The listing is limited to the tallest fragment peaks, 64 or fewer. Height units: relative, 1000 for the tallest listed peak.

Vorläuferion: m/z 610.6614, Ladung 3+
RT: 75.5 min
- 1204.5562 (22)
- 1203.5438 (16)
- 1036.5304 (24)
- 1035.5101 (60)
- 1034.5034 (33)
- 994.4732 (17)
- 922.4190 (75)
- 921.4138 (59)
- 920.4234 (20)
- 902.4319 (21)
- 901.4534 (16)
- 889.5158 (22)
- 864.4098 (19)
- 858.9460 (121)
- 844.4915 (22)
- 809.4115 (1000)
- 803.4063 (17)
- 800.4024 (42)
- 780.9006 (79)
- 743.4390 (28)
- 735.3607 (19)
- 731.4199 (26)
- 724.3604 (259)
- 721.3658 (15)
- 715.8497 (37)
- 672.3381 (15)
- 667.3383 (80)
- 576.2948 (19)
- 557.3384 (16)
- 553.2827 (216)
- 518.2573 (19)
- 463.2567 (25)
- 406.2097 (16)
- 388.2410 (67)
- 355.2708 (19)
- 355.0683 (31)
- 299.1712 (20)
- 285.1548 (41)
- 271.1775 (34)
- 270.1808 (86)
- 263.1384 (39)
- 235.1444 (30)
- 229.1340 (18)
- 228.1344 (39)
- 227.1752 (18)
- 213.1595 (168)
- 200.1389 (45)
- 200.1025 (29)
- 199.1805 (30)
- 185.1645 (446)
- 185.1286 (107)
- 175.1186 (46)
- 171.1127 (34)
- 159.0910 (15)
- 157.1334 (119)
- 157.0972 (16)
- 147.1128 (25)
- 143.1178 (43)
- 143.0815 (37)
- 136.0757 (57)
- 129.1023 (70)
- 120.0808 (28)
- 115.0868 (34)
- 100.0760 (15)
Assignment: LVGLNIDSVTVSEDGRR - very high, 99%
Modifications: none
Chemical formula: C76H132N24O28
Calculated monoisotopic mass: 1828.9643 Da
Precursor error: -1.0 ppm
Intensity explained: 69%
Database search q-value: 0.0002
Measured neutral mass: 1828.962 Da
Residues whose order the peaks leave open: I6-D7, S8-D14, G15-R16
Peak annotations: 175.1186 y1 +R | 388.2410 y3 +GR | 553.2827 y10 2+ | 667.3383 y12 2+ +ID | 724.3604 y13 2+ +N | 780.9006 y14 2+ +L | 809.4115 y15 2+ +G | 858.9460 y16 2+ +V | 213.1595 b2 +LV | 270.1808 b3 +G | 800.4024 y7-H2O | 901.4534 y8-H2O | 902.4319 y8-NH3 | 715.8497 y13-NH3 2+ | 185.1645 a2 | 129.1023 int(VG-CO) | 143.1178 int(GL-CO) | 157.0972 int(VG) | 171.1127 int(GL) | 200.1389 int(LN-CO) | 228.1344 int(LN) | 285.1548 int(GLN)

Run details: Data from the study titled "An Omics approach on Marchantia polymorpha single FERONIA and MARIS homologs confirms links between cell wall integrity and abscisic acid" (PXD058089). The analysed material came from Marchantia polymorpha. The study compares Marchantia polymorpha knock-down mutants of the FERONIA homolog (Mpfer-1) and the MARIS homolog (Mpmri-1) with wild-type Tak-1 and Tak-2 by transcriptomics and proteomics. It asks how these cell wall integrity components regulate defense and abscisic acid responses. Sample details: run type: fraction series; material: thallus with rhizoids; pooled conditions: Tak-1, Tak-2, Mpfer-1, Mpmri-1; extract: strong cation exchange fractionation; fraction: SCX fraction 8. The peptides result from digestion with trypsin. These are HCD spectra acquired on Q Exactive Plus.